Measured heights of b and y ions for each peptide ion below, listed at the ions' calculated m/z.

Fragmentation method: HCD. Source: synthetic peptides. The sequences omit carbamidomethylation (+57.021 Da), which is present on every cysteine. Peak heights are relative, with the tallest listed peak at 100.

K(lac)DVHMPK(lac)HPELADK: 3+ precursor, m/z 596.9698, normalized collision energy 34
147.113 : 38 <y1>, 262.140 : 19 <y2>, 276.642 : 2 <b4++>, 288.155 : 3 <y5++>, 316.150 : 33 <b2>,
333.177 : 17 <y3>, 336.682 : 24 <y6++>, 405.211 : 7 <y7++>, 415.219 : 16 <b3>, 446.261 : 22 <y4>,
490.747 : 5 <b7++>, 505.269 : 2 <y8++>, 552.278 : 37 <b4>, 553.796 : 26 <y9++>, 559.277 : 18 <b8++>,
575.304 : 10 <y5>, 619.316 : 15 <y10++>, 672.356 : 100 <y6>, 683.318 : 55 <b5>, 687.845 : 9 <y11++>,
728.866 : 12 <b11++>, 737.380 : 8 <y12++>, 780.371 : 7 <b6>, 794.893 : 5 <y13++>, 809.415 : 15 <y7>,
821.898 : 17 <b13++>, 980.487 : 49 <b7>, 1009.531 : 4 <y8>, 1106.584 : 31 <y9>, 1117.546 : 18 <b8>,
1237.625 : 7 <y10>

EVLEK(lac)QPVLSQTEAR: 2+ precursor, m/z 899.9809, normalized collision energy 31
175.119 : 5 <y1>, 229.118 : 20 <b2>, 246.156 : 6 <y2>, 342.202 : 9 <b3>, 375.199 : 2 <y3>,
402.714 : 1 <y7++>, 452.248 : 1 <y8++>, 471.245 : 7 <b4>, 476.246 : 4 <y4>, 500.775 : 2 <y9++>,
598.332 : 1 <b10++>, 604.305 : 4 <y5>, 662.361 : 1 <b11++>, 664.862 : 1 <y11++>, 671.361 : 7 <b5>,
691.337 : 17 <y6>, 729.383 : 1 <y12++>, 777.406 : 1 <b13++>, 799.420 : 3 <b6>, 804.421 : 13 <y7>,
835.460 : 1 <y14++>, 896.472 : 1 <b7>, 903.489 : 4 <y8>, 995.541 : 1 <b8>, 1000.542 : 100 <y9>,
1108.625 : 1 <b9>, 1128.601 : 30 <y10>, 1195.657 : 1 <b10>, 1328.717 : 11 <y11>, 1457.759 : 5 <y12>,
1570.844 : 1 <y13>

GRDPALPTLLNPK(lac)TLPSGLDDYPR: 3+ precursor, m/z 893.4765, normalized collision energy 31
175.119 : 96 <y1>, 272.172 : 24 <y2>, 329.157 : 20 <b3>, 435.235 : 32 <y3>, 497.247 : 8 <b5>,
510.243 : 4 <y9++>, 517.803 : 4 <b10++>, 610.331 : 26 <b6>, 717.367 : 4 <y12++>, 765.894 : 39 <y13++>,
773.933 : 13 <b14++>, 835.394 : 4 <y7>, 879.001 : 17 <b16++>, 921.515 : 1 <b9>, 922.427 : 7 <y8>,
1019.479 : 100 <y9>, 1034.599 : 9 <b10>, 1132.563 : 27 <y10>, 1148.642 : 42 <b11>, 1233.611 : 22 <y11>,
1433.727 : 80 <y12>, 1530.780 : 7 <y13>

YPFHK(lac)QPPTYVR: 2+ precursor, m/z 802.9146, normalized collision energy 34
175.119 : 100 <y1>, 261.123 : 8 <b2>, 274.187 : 14 <y2>, 408.192 : 4 <b3>, 437.251 : 3 <y3>,
538.298 : 6 <y4>, 545.251 : 9 <b4>, 599.322 : 19 <y9++>, 721.383 : 16 <y11++>, 732.404 : 64 <y6>,
745.367 : 5 <b5>, 860.462 : 31 <y7>, 873.425 : 15 <b6>, 1060.579 : 40 <y8>, 1197.637 : 12 <y9>,
1344.706 : 15 <y10>

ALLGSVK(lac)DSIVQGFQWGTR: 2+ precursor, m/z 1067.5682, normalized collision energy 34
175.119 : 29 <y1>, 185.128 : 36 <b2>, 276.167 : 7 <y2>, 298.213 : 7 <b3>, 333.188 : 30 <y3>,
355.234 : 10 <b4>, 442.266 : 10 <b5>, 519.267 : 32 <y4>, 541.334 : 5 <b6>, 642.364 : 3 <b12++>,
647.326 : 22 <y5>, 741.451 : 5 <b7>, 794.394 : 14 <y6>, 851.416 : 82 <y7>, 943.509 : 3 <b9>,
979.474 : 80 <y8>, 1078.543 : 95 <y9>, 1191.627 : 30 <y10>, 1278.659 : 82 <y11>, 1393.686 : 100 <y12>,
1593.802 : 73 <y13>, 1692.870 : 19 <y14>, 1779.902 : 10 <y15>, 1836.924 : 13 <y16>

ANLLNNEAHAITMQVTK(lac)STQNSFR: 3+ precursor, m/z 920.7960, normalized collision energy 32
175.119 : 74 <y1>, 186.087 : 68 <b2>, 262.135 : 31 <y4++>, 299.171 : 90 <b3>, 322.187 : 8 <y2>,
326.164 : 7 <y5++>, 412.255 : 15 <b4>, 520.262 : 2 <y8++>, 523.262 : 31 <y4>, 526.298 : 17 <b5>,
570.786 : 8 <y9++>, 581.304 : 8 <b11++>, 640.341 : 1 <b6>, 684.349 : 6 <y11++>, 749.870 : 8 <y12++>,
752.369 : 56 <y6>, 761.378 : 23 <b14++>, 769.384 : 8 <b7>, 810.912 : 6 <b15++>, 839.401 : 80 <y7>,
840.421 : 30 <b8>, 856.935 : 4 <y14++>, 861.436 : 9 <b16++>, 960.983 : 12 <y16++>, 961.494 : 3 <b17++>,
977.480 : 19 <b9>, 996.502 : 5 <y17++>, 1048.517 : 25 <b10>, 1061.023 : 7 <y18++>, 1119.563 : 6 <b20++>,
1140.564 : 100 <y9>, 1161.601 : 17 <b11>, 1231.608 : 7 <y21++>, 1239.633 : 33 <y10>, 1262.649 : 7 <b12>,
1288.150 : 4 <y22++>, 1367.691 : 15 <y11>, 1393.689 : 30 <b13>, 1521.748 : 2 <b14>, 1599.780 : 5 <y13>,
1712.864 : 2 <y14>

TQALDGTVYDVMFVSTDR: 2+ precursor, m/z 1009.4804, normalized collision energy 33
175.119 : 45 <y1>, 230.114 : 100 <b2>, 290.146 : 4 <y2>, 301.151 : 79 <b3>, 391.194 : 6 <y3>,
414.235 : 9 <b4>, 478.226 : 29 <y4>, 529.262 : 5 <b5>, 577.294 : 16 <y5>, 724.362 : 23 <y6>,
855.403 : 27 <y7>, 954.471 : 43 <y8>, 1069.498 : 33 <y9>, 1232.562 : 86 <y10>, 1331.630 : 31 <y11>,
1432.678 : 16 <y12>, 1489.699 : 49 <y13>, 1604.726 : 37 <y14>, 1717.810 : 14 <y15>, 1788.847 : 16 <y16>

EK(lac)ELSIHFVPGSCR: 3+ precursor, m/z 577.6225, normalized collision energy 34
175.119 : 89 <y1>, 330.166 : 100 <b2>, 455.237 : 56 <b7++>, 459.209 : 26 <b3>, 479.203 : 15 <y4>,
572.293 : 6 <b4>, 659.325 : 9 <b5>, 772.409 : 13 <b6>, 909.468 : 14 <b7>, 1056.536 : 7 <b8>

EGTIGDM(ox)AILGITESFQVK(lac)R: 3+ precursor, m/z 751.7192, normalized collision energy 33
175.119 : 43 <y1>, 187.071 : 5 <b2>, 288.119 : 11 <b3>, 375.235 : 35 <y2>, 401.203 : 3 <b4>,
474.303 : 48 <y3>, 602.362 : 53 <y4>, 720.287 : 6 <b7>, 749.430 : 55 <y5>, 791.324 : 18 <b8>,
836.462 : 100 <y6>, 904.408 : 19 <b9>, 965.505 : 60 <y7>, 1017.492 : 6 <b10>, 1066.553 : 99 <y8>,
1074.514 : 19 <b11>, 1179.637 : 10 <y9>, 1187.598 : 4 <b12>, 1236.658 : 34 <y10>, 1349.742 : 22 <y11>

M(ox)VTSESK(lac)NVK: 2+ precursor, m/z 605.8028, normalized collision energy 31
147.113 : 30 <y1>, 246.181 : 4 <y2>, 247.111 : 56 <b2>, 348.159 : 19 <b3>, 360.224 : 13 <y3>,
426.194 : 1 <b7++>, 432.227 : 1 <y7++>, 435.191 : 1 <b4>, 482.751 : 2 <y8++>, 532.285 : 1 <y9++>,
532.750 : 1 <b9++>, 560.340 : 6 <y4>, 647.372 : 17 <y5>, 776.415 : 16 <y6>, 851.382 : 1 <b7>,
863.447 : 43 <y7>, 964.495 : 100 <y8>, 1063.563 : 7 <y9>, 1064.493 : 1 <b9>